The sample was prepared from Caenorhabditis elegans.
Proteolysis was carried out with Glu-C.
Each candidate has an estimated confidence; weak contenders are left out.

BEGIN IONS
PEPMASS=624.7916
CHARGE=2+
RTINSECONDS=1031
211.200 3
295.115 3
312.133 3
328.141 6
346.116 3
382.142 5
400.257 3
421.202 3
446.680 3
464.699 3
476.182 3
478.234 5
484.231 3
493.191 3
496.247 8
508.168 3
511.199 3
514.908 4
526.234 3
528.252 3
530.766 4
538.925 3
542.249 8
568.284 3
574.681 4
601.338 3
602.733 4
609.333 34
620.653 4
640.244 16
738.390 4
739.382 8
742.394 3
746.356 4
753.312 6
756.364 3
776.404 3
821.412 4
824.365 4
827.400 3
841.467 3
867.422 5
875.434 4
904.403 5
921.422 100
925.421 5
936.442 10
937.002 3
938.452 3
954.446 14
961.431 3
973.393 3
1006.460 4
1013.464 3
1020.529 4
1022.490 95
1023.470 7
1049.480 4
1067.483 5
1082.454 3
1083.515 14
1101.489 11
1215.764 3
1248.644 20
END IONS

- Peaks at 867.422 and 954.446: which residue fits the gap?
  Difference 87.024, in line with serine (S) (residue mass 87.032).

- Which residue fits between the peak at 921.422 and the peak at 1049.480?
  Delta = 128.058; match: glutamine (Q) (residue mass 128.059).

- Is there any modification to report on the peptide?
  No.

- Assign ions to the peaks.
  478.234 -> b6-H2O+, 493.191 -> y4-H2O+, 496.247 -> b6+, 511.199 -> y4+, 609.333 -> b7+, 640.244 -> y5+, 738.390 -> b8+, 824.365 -> y7+, 867.422 -> b9+, 921.422 -> y8+, 936.442 -> b10-H2O+, 954.446 -> b10+, 1049.480 -> y9+, 1083.515 -> b11-H2O+

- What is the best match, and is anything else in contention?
  GAAQPALEESFE - 99%

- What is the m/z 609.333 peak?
  mz=609.333; ion=b7+; description=the first 7 residues (GAAQPAL), charge 1+

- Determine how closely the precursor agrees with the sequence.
  By calculation the m/z is 624.7908, which means an error of +1.3 ppm.